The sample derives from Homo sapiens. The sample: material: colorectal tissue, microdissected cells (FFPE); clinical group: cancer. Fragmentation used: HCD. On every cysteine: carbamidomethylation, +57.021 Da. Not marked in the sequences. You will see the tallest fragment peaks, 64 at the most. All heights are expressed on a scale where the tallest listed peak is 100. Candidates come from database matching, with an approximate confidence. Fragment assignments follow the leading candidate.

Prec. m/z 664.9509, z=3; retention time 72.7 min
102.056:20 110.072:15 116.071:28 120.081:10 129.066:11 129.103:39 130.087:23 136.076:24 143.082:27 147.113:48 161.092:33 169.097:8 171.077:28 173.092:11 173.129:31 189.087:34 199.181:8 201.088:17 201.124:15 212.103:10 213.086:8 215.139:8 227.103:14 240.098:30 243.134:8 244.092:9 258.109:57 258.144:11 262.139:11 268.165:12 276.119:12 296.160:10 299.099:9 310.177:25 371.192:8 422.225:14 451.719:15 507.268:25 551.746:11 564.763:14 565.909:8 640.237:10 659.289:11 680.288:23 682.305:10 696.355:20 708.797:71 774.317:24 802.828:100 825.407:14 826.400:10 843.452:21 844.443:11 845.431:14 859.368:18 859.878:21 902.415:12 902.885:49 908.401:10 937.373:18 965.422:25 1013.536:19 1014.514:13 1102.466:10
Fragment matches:
147.113 y1
310.177 y2
682.305 y5
908.401 y7
965.422 y8
551.746 y9²⁺
680.288 y11²⁺
708.797 y12²⁺
774.317 y13²⁺
802.828 y14²⁺
859.368 y15²⁺
902.885 y16²⁺
189.087 b2
276.119 b3
129.103 y1-H2O
130.087 y1-NH3
171.077 b2-H2O
258.109 b3-H2O
371.192 b4-H2O
161.092 a2
173.129 internal-SL-CO
201.124 internal-SL
227.103 internal-PE
244.092 internal-EN
258.144 internal-SLG
102.056 immonium E
110.072 immonium H
136.076 immonium Y
Proposed sequence: STSLGMGPCHGPEENEYK
Match confidence: probable
Modified residues: only the fixed ones; Chemical formula: C82H125N23O31S2; Monoisotopic mass: 1991.8353 Da; Error: -2.2 ppm; Backbone bonds with an ion: 12 of 17; Protein: Mitochondrial antiviral-signaling protein (MAVS, Q7Z434); Taxon: Homo sapiens; Observed mass: 1991.831 Da